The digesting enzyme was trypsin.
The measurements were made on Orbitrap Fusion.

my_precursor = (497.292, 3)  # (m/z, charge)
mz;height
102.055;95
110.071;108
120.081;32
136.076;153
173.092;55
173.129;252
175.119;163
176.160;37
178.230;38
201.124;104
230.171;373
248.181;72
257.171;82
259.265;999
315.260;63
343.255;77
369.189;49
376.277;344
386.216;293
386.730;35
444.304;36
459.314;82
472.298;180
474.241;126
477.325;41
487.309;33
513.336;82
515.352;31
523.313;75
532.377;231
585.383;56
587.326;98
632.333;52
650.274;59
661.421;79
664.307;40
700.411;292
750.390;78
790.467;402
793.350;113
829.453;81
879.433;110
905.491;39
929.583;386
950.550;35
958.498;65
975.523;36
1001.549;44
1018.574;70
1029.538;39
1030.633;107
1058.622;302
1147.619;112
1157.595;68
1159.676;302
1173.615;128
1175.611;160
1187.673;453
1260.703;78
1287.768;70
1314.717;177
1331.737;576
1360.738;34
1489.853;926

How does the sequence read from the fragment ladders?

The precursor m/z of 497.292 at charge 3+ translates to a neutral mass of 1488.854 Da.

y ladder, read from the C-terminal end, beginning with water plus a proton (19.018):
y1 175.119: +156.101 = R
y2 532.377: +357.258 = K(+229.16)
y3 661.421: +129.044 = E
y4 790.467: +129.046 = E
y5 905.491: +115.024 = D
y6 1018.574: +113.083 = L/I
y7 1147.619: +129.045 = E
Between the last y ion and the whole peptide (MH+): 342.24 = L/I with the terminal +229.16

b ions read from the N-terminal end; the starting point is a proton (1.007):
b1 343.255: +342.248 = L/I with the terminal +229.16
b2 472.298: +129.043 = E
b3 585.383: +113.085 = L/I
b4 700.411: +115.028 = D
b5 829.453: +129.042 = E
b6 958.498: +129.045 = E
MH+ minus water minus the last b ion: 513.35 = a gap that fits K(+229.16) + R (order open)

The matching peptide is (tmt)-LELDEEK(tmt)R; 1488.855 Da is its calculated mass. These steps cannot tell L from I.

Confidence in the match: 0.99
Identified fragments:
m/z 102.055: imm. E
m/z 175.119: y1
m/z 230.171: whole tag
m/z 315.260: a1
m/z 343.255: b1
m/z 386.730: y4-H2O++
m/z 444.304: a2
m/z 472.298: b2
m/z 515.352: y2-NH3
m/z 532.377: y2
m/z 585.383: b3
m/z 661.421: y3
m/z 700.411: b4
m/z 790.467: y4
m/z 829.453: b5
m/z 905.491: y5
m/z 958.498: b6
m/z 1001.549: y6-NH3
m/z 1018.574: y6
m/z 1147.619: y7